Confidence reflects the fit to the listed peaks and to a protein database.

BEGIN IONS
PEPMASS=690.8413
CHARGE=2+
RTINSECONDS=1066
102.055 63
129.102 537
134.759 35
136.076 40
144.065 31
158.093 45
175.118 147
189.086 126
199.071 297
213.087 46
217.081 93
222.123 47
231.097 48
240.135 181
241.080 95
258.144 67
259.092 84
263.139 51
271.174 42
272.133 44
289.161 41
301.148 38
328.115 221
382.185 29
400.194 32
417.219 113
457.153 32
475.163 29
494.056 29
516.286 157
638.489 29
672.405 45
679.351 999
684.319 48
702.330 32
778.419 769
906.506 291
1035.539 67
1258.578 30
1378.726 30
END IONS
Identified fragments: y1 at 175.12; y2 at 289.16; y3 at 417.22; y4 at 516.29; y5 at 679.35; y6 at 778.42; y7 at 906.51; b2 at 217.08; b4 at 475.16; b6 at 702.33; y1-17 at 158.09; y2-17 at 272.13; y3-17 at 400.19; b2-18 at 199.07; b3-18 at 328.12; b4-18 at 457.15; b6-18 at 684.32; a2 at 189.09; TE-18 internal at 213.09; TE internal at 231.10; EK-18 internal at 240.14; EE-18 internal at 241.08; EK internal at 258.14; EE internal at 259.09; VY internal at 263.14; E immonium at 102.06; Y immonium at 136.08
Interpretation: DTEEKVYVQNR
Estimated confidence: 99%
Modifications: none | Calculated mass: 1379.6681 Da | Matched intensity: 81% | Cleavages seen: 8 of 10 | From protein: assimilatory sulfite reductase (NADPH) (BG04_31, A0A0B6AJV0) | Taxon: Priestia megaterium | Measured neutral mass: 1379.668 Da

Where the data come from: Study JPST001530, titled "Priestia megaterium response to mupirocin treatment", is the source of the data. The sample analysed here came from Priestia megaterium NBRC 15308 = ATCC 14581. Sample conditions: strain: NBRC 15308 (ATCC 14581). Digestion: trypsin. Data acquired on Q Exactive.